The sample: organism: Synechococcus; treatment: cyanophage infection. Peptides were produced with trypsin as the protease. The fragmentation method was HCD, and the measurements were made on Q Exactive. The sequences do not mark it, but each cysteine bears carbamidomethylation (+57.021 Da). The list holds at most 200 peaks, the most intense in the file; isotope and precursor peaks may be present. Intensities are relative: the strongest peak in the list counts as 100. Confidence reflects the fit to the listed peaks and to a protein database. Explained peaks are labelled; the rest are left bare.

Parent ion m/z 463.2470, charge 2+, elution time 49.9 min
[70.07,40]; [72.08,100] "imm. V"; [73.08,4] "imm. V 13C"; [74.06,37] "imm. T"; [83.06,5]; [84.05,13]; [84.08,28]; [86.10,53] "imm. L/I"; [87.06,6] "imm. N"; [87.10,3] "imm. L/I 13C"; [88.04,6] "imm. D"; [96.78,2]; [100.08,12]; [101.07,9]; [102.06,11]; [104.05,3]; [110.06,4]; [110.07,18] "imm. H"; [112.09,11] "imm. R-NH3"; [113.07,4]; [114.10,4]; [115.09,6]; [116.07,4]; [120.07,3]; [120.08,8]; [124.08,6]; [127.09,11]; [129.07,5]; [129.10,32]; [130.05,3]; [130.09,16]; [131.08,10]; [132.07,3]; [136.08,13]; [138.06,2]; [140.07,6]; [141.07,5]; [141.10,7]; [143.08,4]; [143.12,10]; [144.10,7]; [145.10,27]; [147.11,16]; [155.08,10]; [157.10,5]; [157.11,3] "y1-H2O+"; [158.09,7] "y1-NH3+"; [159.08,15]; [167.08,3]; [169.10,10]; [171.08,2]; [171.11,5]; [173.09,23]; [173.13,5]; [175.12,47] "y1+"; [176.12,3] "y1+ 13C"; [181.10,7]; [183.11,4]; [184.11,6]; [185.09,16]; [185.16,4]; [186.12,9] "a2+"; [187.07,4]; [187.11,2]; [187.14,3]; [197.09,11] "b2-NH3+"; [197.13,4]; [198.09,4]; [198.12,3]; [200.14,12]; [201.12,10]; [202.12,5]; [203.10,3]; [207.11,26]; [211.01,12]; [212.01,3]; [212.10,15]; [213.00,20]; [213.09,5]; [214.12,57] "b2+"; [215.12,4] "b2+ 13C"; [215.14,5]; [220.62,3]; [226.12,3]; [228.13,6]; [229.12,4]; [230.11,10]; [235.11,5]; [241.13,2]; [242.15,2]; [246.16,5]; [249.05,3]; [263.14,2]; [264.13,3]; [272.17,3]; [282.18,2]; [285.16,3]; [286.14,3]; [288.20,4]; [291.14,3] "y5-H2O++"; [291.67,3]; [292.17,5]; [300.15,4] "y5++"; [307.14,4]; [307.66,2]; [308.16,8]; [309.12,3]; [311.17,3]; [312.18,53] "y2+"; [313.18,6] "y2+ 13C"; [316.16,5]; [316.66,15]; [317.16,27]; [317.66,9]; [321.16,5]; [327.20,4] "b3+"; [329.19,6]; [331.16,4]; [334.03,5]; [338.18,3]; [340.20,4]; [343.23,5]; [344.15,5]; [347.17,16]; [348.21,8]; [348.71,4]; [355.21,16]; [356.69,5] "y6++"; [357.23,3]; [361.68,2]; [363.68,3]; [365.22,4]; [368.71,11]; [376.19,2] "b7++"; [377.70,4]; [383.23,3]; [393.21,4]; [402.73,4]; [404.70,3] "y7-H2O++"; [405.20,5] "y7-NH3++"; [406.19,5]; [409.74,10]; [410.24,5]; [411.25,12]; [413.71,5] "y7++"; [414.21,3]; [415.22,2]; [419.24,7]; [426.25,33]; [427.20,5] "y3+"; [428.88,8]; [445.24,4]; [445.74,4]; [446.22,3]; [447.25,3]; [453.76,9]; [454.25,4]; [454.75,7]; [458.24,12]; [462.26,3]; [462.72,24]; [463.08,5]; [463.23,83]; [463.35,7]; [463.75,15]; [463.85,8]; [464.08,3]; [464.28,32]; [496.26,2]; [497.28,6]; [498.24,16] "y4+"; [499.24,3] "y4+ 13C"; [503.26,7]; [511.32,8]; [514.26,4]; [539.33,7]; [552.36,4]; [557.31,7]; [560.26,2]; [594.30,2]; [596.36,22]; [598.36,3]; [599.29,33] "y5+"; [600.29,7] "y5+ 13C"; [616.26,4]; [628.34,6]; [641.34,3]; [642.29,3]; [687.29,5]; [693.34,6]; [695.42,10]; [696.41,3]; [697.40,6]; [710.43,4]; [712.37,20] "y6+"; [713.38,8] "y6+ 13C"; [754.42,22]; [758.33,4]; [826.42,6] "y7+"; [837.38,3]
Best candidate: VNLTADHR (confidence 0.99)
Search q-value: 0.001 | Measured neutral mass: 924.479 Da | Specificity: one end was not made by the enzyme | Residues whose order the peaks leave open: none